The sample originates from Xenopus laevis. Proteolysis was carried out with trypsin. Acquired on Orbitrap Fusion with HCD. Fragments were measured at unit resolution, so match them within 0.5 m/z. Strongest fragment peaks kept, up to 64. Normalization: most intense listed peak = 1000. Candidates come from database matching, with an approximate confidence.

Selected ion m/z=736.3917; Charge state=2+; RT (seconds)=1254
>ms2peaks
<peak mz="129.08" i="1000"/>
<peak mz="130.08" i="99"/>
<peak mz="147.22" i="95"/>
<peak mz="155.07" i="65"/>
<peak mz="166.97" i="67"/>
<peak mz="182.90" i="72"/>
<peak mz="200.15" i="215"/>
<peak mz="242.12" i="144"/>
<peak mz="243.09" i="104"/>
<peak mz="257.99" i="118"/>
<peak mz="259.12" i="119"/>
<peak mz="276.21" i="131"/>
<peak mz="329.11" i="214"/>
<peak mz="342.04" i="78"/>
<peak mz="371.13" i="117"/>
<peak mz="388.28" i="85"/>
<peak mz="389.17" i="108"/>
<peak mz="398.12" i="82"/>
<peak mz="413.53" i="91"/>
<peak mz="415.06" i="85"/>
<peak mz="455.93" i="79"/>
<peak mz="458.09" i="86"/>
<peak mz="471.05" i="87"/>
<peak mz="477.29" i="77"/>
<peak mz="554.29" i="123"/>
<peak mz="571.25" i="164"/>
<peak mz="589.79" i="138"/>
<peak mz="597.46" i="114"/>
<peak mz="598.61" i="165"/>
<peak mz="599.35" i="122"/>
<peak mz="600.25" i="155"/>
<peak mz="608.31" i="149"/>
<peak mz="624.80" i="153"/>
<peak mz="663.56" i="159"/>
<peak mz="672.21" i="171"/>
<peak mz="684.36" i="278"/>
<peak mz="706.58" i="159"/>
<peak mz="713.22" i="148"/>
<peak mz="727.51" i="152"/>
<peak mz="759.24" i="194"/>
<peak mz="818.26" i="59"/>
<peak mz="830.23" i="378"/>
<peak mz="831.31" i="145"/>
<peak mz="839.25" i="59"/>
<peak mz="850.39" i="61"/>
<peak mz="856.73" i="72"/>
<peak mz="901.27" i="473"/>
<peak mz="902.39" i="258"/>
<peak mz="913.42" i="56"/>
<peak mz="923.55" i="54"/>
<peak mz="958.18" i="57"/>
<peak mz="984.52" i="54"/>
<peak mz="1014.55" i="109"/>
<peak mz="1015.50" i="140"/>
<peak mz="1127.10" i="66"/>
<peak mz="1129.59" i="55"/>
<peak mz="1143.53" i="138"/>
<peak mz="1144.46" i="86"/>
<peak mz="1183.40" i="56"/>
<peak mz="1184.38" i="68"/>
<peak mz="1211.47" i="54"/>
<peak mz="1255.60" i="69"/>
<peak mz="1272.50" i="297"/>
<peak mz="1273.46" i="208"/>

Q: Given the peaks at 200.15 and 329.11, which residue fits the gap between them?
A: Spacing 128.96 -> glutamate (E), residue mass 129.04.

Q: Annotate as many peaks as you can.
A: y1-H2O 129.08, y1 147.22, b2-NH3 182.90, b2 200.15, b3 329.11, y4-H2O 342.04, b4 458.09, y5-H2O 471.05, b5-NH3 554.29, b5 571.25, y6-NH3 600.25, b7 713.22, parent-H2O(2+) 727.51, y8 759.24, y9 830.23, y9+i 831.31, y10 901.27, y10+i 902.39, y11 1014.55, y12 1143.53, y12+i 1144.46, b12 1183.40, y13-NH3 1255.60, y13 1272.50, y13+i 1273.46

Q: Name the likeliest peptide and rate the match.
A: AKEELAAAAQEAAAK
Assignment confidence: confident
Alternatives: -

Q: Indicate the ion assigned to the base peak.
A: The ion at m/z 129.08 is y1-H2O, corresponding to the last residue (K), charge 1+ after loss of water.